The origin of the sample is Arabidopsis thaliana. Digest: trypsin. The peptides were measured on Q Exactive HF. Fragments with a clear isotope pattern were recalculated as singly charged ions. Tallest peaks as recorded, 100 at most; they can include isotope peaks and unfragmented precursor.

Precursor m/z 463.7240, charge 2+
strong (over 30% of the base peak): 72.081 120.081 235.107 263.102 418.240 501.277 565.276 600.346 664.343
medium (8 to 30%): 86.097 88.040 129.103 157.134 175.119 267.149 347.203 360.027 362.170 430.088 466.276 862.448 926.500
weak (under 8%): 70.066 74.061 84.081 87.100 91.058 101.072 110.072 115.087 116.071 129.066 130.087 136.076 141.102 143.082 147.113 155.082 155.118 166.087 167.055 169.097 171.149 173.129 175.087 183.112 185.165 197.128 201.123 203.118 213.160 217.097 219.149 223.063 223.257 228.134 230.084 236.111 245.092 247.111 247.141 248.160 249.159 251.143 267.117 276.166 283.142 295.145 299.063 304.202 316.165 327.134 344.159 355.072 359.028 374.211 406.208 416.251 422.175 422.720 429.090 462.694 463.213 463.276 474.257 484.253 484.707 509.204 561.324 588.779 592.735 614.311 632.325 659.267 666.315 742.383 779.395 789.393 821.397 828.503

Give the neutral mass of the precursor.
It is 925.433 Da, since (m/z − 1.00728) × 2 gives that value.

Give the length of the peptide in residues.
Its length is 8 residues.

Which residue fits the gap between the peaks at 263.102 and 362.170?
A gap of 99.068 fits valine (V), residue mass 99.068.

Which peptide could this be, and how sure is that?
DFVM(ox)AATR (0.99)

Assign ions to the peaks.
y1 (175.119), y2 (276.166), y3 (347.203), y4 (418.240), y5 (565.276), y5^2+ (283.142), y6 (664.343), y7^2+ (406.208), b2 (263.102), b3 (362.170), b4 (509.204), y5-64 (501.277), y5-64^2+ (251.143), y6-64 (600.346), y7-64^2+ (374.211), b2-18 (245.092), b3-18 (344.159), a1 (88.040), a2 (235.107), AA-28 internal (115.087), AA internal (143.082), FV-28 internal (219.149), VM(ox) internal (247.111), FV internal (247.141), immonium V (72.081), immonium T (74.061), immonium F (120.081), a2 13C (236.111)

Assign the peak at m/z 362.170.
Ion b3 is the peak at m/z 362.170: the first 3 residues (DFV), charge 1+.

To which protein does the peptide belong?
Calmodulin calcium-dependent NAD kinase (NADKC, Q0WUY1), residues 174 to 181 (not unique: other genes encoding it, 8).

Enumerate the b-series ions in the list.
b2, b3 and b4.